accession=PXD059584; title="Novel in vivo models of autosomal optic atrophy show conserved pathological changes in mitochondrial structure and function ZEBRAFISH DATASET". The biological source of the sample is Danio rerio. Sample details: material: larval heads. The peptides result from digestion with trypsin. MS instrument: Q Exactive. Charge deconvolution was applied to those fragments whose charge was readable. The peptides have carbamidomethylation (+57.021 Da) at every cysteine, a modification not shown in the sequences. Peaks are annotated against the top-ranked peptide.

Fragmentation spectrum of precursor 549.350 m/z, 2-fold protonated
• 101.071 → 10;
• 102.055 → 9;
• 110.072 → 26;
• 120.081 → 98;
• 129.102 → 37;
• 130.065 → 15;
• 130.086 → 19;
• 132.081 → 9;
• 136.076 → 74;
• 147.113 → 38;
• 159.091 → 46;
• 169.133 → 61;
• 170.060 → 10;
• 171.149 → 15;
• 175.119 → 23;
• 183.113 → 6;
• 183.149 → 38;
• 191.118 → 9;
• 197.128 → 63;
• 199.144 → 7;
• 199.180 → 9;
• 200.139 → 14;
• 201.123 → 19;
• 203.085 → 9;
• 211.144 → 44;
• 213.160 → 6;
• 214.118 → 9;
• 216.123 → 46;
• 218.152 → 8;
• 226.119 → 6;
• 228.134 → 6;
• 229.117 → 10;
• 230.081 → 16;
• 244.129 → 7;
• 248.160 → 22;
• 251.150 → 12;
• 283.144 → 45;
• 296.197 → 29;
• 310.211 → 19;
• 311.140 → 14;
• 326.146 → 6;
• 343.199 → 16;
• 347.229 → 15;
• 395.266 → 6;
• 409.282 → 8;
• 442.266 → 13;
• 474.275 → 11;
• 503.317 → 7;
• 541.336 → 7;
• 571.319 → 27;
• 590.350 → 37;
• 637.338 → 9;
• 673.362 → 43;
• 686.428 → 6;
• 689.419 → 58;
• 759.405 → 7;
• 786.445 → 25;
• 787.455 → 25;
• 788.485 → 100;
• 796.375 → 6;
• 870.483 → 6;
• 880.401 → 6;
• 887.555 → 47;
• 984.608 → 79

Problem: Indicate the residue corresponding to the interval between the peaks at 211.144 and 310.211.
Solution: gap=99.067; residue=valine (V); residue mass=99.068

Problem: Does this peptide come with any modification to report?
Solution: No, none.

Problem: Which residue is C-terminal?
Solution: Lysine (K)

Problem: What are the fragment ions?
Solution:
- 147.113: y1+ +K
- 248.160: y2+ +T
- 347.229: y3+ +V
- 503.317: y5+ +GV
- 590.350: y6+ +S
- 689.419: y7+ +V
- 788.485: y8+ +V
- 887.555: y9+ +V
- 984.608: y10+ +P
- 211.144: b2+ +LP
- 310.211: b3+ +V
- 409.282: b4+ +V
- 129.102: y1-H2O+
- 130.086: y1-NH3+
- 183.149: a2+
- 226.119: internal VSG-H2O
- 244.129: internal VSG
- 296.197: internal PVV
- 343.199: internal VVSG
- 395.266: internal PVVV

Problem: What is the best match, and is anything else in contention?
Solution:
1) LPVVVSGVVTK: near certain, 99%

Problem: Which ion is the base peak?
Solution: m/z 788.485 corresponds to y8+, i.e. the last 8 residues (VVSGVVTK), charge 1+.